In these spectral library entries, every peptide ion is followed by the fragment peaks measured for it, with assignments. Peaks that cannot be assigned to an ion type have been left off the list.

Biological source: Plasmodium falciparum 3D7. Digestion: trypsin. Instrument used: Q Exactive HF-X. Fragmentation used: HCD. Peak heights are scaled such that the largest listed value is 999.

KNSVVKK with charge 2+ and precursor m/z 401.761
72.082;38 imm V
84.082;902 imm K-NH3
101.108;68 a1
129.103;999 y1-H2O
130.087;186 y1-NH3
147.114;305 y1
226.120;52 b2-NH3
275.208;116 y2
301.153;53 internal-NSV
374.277;44 y3
392.756;44 prec-H2O(2+)
393.250;126 prec-NH3(2+)
412.221;32 b4-NH3
429.251;38 b4
500.325;22 a5
511.296;24 b5-NH3
528.321;58 b5
560.375;85 y5
656.416;67 b6
657.400;43 y6-NH3
674.423;207 y6
Conf.: very strong

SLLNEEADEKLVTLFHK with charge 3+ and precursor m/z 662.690
147.114;155 y1
173.129;999 a2
201.125;370 b2
245.078;143 internal-DE
284.173;148 y2
314.210;57 b3
431.243;69 y3
544.328;39 y4
557.287;37 b5
715.379;42 y12(2+)
744.440;99 y6
779.912;49 y13(2+)
780.415;84 y13(2+) 13C
836.934;151 y14(2+)
893.471;162 y15(2+)
1114.661;52 y9
Conf.: very strong

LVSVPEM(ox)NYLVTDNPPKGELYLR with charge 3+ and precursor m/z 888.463
185.165;608 a2
187.109;66 internal-VS
199.108;87 internal-PE-CO
213.160;713 b2
227.102;138 internal-PE
282.182;999 b3-H2O
300.192;542 b3
374.138;171 internal-PEM(ox)
381.250;266 b4-H2O
451.268;49 y3
488.184;96 internal-PEM(ox)N
536.811;170 y9(2+)
564.354;73 y4
593.837;93 y10(2+)
642.835;93 y11-NH3(2+)
751.416;145 y13(2+)
764.328;185 internal-PEM(ox)NYL
946.503;69 y16(2+)
975.571;203 y8
1020.021;121 y17(2+)
1072.616;563 y9
1101.071;385 y19-CH4SO(2+)
1133.071;592 y19(2+)
1186.667;419 y10
1284.665;234 y11-NH3
1301.668;122 y11
1385.715;72 y12-NH3
1402.744;409 y12
1501.810;214 y13
1614.881;116 y14
1615.890;156 y14 13C
Conf.: very strong

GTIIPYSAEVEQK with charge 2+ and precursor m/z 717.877
129.103;439 y1-H2O
136.076;306 imm Y
147.113;245 y1
254.150;999 b3-H2O
272.160;409 b3
348.157;42 internal-PYS
357.251;65 a4
385.246;55 b4
503.287;75 y4
525.760;156 y9(2+)
548.235;105 internal-PYSAE
632.327;39 y5
647.306;78 internal-PYSAEV
790.399;136 y7
953.464;77 y8
1050.512;880 y9
1163.601;46 y10
Conf.: very strong